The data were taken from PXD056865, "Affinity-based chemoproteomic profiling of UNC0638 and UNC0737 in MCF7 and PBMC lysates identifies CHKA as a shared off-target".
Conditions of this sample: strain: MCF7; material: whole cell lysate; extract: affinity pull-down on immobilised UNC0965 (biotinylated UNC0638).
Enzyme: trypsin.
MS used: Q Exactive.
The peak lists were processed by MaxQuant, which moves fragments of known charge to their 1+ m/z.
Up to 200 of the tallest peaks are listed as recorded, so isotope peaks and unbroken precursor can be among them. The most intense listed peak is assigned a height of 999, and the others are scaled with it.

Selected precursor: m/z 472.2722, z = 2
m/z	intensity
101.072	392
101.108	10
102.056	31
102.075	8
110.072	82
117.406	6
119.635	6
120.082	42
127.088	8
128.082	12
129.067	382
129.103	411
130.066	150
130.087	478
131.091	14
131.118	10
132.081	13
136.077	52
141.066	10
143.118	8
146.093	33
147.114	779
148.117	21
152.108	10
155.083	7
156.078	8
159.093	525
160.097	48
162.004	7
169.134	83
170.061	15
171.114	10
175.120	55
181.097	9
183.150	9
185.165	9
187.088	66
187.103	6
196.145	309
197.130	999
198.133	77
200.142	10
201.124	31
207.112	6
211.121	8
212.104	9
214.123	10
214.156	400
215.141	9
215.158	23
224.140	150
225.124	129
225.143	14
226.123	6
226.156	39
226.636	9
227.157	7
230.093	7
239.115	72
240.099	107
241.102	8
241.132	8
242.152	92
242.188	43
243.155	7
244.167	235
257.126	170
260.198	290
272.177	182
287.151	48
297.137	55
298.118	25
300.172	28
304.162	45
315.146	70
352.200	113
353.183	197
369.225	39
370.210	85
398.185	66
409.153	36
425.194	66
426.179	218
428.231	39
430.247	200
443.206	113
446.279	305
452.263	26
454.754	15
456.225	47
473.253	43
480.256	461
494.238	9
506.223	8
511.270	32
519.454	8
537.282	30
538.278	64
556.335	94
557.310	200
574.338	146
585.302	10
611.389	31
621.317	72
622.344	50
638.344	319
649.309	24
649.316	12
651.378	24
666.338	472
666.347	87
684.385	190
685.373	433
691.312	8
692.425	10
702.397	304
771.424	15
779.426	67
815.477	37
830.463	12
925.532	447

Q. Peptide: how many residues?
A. 7 residues long.

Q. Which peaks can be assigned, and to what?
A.
101.07 a1+
101.11 imm. K
102.08 a1+ isotope
129.10 y1-H2O+
130.09 y1-NH3+
131.09 y1-NH3+ isotope
147.11 y1+
148.12 y1+ isotope
159.09 imm. W
160.10 imm. W isotope
214.16 a2+
215.16 a2+ isotope
224.14 b2-H2O+
225.12 b2-NH3+
225.14 b2-H2O+ isotope
242.15 b2+
242.19 y2-H2O+
243.16 b2+ isotope
257.13 internal QQ
260.20 y2+
272.18 internal WI-CO
287.15 internal QW-CO
300.17 internal WI
315.15 internal QW
352.20 b3-H2O+
353.18 b3-NH3+
370.21 b3+
428.23 internal QWI
443.21 internal QQW
446.28 y3+
480.26 b4-H2O+
557.31 y4-NH3+
574.34 y4+
666.34 b5-H2O+
685.37 y5-NH3+
702.40 y5+
779.43 b6-H2O+
815.48 y6+

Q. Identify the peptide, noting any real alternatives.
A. QIQQWIK [near certain, 99%]

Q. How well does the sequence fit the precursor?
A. Calculated m/z: 472.2716; error: +1.2 ppm.